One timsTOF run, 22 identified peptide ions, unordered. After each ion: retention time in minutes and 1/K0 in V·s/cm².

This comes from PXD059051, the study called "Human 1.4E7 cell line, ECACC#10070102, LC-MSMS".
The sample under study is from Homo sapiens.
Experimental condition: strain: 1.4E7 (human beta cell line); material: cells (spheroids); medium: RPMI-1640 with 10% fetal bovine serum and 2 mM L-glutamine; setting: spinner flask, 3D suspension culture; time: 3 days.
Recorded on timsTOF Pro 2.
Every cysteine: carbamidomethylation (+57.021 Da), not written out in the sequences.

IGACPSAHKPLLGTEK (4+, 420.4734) RT 10.3 min; 1/K0 = 0.759
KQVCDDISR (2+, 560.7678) RT 6.2 min; 1/K0 = 0.867
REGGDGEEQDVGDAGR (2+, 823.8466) RT 6.0 min; 1/K0 = 0.983
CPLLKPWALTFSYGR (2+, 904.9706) RT 36.4 min; 1/K0 = 1.149
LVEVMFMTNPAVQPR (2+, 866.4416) RT 35.7 min; 1/K0 = 1.148
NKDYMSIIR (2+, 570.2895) RT 19.4 min; 1/K0 = 0.883
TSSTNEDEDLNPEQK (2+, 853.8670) RT 10.0 min; 1/K0 = 1.031
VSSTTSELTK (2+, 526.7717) RT 7.8 min; 1/K0 = 0.810
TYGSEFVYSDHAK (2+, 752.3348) RT 16.1 min; 1/K0 = 1.024
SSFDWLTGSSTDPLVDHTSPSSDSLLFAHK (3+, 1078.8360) RT 37.6 min; 1/K0 = 1.108
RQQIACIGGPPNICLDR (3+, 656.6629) RT 25.1 min; 1/K0 = 0.823
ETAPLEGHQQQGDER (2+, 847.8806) RT 7.0 min; 1/K0 = 1.024
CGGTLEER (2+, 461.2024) RT 6.2 min; 1/K0 = 0.768
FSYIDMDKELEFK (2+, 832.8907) RT 33.3 min; 1/K0 = 1.102
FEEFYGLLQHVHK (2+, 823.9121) RT 31.2 min; 1/K0 = 1.123
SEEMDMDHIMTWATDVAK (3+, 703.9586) RT 38.8 min; 1/K0 = 0.859
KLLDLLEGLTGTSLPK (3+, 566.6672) RT 41.9 min; 1/K0 = 0.784
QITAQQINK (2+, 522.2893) RT 9.0 min; 1/K0 = 0.827
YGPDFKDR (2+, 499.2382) RT 10.6 min; 1/K0 = 0.806
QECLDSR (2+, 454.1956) RT 5.7 min; 1/K0 = 0.787
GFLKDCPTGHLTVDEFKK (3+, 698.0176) RT 21.2 min; 1/K0 = 0.911
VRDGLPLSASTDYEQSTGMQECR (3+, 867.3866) RT 22.9 min; 1/K0 = 0.966